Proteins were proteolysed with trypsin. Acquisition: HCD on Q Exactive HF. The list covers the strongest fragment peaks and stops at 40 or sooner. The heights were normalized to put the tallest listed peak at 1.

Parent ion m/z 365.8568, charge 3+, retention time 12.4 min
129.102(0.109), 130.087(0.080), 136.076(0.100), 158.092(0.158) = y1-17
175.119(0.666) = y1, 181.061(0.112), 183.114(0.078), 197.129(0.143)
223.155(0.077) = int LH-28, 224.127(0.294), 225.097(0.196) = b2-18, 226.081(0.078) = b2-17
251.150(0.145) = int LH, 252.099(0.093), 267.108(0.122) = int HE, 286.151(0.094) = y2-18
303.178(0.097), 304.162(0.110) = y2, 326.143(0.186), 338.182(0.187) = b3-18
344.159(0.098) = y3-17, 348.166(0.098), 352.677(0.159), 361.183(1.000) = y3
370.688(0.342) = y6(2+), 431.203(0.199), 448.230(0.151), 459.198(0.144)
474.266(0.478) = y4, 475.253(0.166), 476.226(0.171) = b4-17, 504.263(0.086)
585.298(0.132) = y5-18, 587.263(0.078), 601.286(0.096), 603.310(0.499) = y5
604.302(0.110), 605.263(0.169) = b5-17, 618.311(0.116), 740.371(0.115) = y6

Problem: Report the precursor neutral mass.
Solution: 1094.549 Da, which is the difference m/z − 1.00728 multiplied by 3.

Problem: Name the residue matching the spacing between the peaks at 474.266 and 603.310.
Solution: The peaks are 129.044 apart, matching glutamate (E) with residue mass 129.043.

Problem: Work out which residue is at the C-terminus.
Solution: It is arginine (R).

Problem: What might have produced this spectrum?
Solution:
  QNLHEIGER - 99%